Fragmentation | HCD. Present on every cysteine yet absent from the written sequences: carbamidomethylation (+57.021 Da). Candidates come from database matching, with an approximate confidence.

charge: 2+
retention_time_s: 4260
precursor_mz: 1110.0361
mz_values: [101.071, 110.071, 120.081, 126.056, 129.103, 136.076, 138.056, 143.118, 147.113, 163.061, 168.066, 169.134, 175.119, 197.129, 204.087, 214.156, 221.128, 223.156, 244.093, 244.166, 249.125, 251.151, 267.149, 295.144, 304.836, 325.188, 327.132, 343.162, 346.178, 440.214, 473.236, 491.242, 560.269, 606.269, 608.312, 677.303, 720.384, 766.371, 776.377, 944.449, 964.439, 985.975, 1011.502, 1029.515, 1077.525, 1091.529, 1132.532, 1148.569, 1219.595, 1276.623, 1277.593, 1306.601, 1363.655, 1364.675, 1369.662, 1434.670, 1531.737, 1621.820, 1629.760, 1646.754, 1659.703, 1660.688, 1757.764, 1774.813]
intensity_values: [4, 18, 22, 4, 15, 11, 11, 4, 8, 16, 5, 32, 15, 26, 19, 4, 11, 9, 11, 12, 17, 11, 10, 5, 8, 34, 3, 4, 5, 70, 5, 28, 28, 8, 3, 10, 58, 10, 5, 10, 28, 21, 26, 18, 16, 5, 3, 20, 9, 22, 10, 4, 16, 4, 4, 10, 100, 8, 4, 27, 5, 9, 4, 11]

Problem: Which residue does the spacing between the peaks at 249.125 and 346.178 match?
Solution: The interval measures 97.053 and matches proline (P), residue mass 97.053.

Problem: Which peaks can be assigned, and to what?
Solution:
ion	m/z
y1	175.12
y4	491.24
y5	606.27
y6	677.30
y7	776.38
y9	964.44
y10	1077.53
y11	1148.57
y12	1219.60
y13	1276.62
y14	1363.66
y15	1434.67
y16	1531.74
y16++	766.37
y17	1646.75
y18	1774.81
y20++	985.98
b2	249.13
b3	346.18
y17-NH3	1629.76
a2	221.13
int(PV-CO)	169.13
int(PV)	197.13
int(QD)	244.09
int(PVQ)	325.19
int(VQD)	343.16
int(PVQD)	440.21
imm Q	101.07
imm F	120.08

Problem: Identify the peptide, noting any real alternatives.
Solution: TFPVQDPASGAALGMVADCGVR
Chance of being right: 0.99

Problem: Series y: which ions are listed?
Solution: y1, y4, y5, y6, y7, y9, y10, y11, y12, y13, y14, y15, y16, y17, y18 and y20.

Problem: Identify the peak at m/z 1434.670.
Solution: m/z 1434.670 is assigned as y15, that is, the last 15 residues (ASGAALGMVADCGVR), charge 1+.

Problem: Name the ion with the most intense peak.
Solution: Peak m/z 1531.737 -> y16: the last 16 residues (PASGAALGMVADCGVR), charge 1+.

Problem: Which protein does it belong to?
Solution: Succinate-semialdehyde dehydrogenase, mitochondrial (ALDH5A1, P51649), residues 75 to 96.